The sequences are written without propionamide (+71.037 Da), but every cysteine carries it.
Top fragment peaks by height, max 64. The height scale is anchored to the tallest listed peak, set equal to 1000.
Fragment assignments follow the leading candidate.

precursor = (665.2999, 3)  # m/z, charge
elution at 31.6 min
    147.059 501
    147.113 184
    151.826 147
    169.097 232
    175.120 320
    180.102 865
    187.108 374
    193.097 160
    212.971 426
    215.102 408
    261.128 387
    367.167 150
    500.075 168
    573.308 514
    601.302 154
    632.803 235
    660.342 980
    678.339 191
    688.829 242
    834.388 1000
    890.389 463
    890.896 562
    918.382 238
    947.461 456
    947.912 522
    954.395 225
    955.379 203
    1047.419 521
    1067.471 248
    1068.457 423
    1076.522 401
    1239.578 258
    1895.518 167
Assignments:
175.120,y1
573.308,y5
660.342,y6
834.388,y7
947.461,y8
1076.522,y9
1239.578,y10
688.829,y11++
890.389,y14++
947.912,y15++
215.102,b2
918.382,b7
1047.419,b8
187.108,a2
890.896,y14++ M+1
Match: VDCTQHYELCSGNQVR (0.99)
Modified residues: only the fixed ones
Chemical formula: C81H128N26O29S2
Matched intensity: 59%
Backbone bonds with an ion: 10 of 15
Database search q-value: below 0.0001
Precursor neutral mass: 1992.878 Da
Stretches of unproven order: C3-Q5, G12-V15

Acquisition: The biological material was derived from Bos taurus. Proteolysis was carried out with trypsin. MS used: Q Exactive HF.